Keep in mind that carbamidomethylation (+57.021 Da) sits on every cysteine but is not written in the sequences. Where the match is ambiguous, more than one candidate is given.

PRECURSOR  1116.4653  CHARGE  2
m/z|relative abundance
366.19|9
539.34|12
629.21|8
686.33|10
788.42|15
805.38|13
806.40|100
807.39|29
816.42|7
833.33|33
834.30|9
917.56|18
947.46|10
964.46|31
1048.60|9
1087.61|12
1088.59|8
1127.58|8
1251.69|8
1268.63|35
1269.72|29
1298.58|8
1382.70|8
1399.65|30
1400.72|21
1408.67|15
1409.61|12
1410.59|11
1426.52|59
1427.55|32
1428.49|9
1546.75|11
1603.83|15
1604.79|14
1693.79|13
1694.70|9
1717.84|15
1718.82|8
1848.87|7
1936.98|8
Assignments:
539.34  y4
806.40  y7
1048.60  y9
1268.63  y11
1399.65  y12
1546.75  y13
1603.83  y14
1717.84  y15
1848.87  y16
629.21  b5
686.33  b6
833.33  b7
964.46  b8
1127.58  b9
1298.58  b11
1426.52  b12
1693.79  b15
788.42  y7-H2O
917.56  y8-NH3
1087.61  y10-H2O
1251.69  y11-NH3
1382.70  y12-NH3
366.19  b3-H2O
816.42  b7-NH3
947.46  b8-NH3
1408.67  b12-H2O
805.38  a7
807.39  y7+i
834.30  b7+i
1269.72  y11+i
1400.72  y12+i
1427.55  b12+i
1604.79  y14+i
1694.70  b15+i
1718.82  y15+i
Possible sequences:
1. [Formyl]-MHSMNGFMYGNQPGLTMCK | good
Modifications: formylation on the N-terminus
Elemental formula: C93H142N26O28S5
Error: +3.1 ppm
Matched intensity: 93%
Bond coverage: 11 of 18
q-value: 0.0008
Neutral mass: 2230.916 Da
Order not fixed by the main ion series: M1-S3, P13-L15, T16-K19

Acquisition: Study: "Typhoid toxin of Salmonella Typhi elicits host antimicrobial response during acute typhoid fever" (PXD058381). The specimen is from Homo sapiens. The sample: material: blood plasma, immunodepleted of 14 abundant proteins. The digest was prepared with trypsin. The spectra come from LTQ Orbitrap Elite, and fragmentation was by CID. Fragment masses are of low resolution, good to about 0.5 m/z.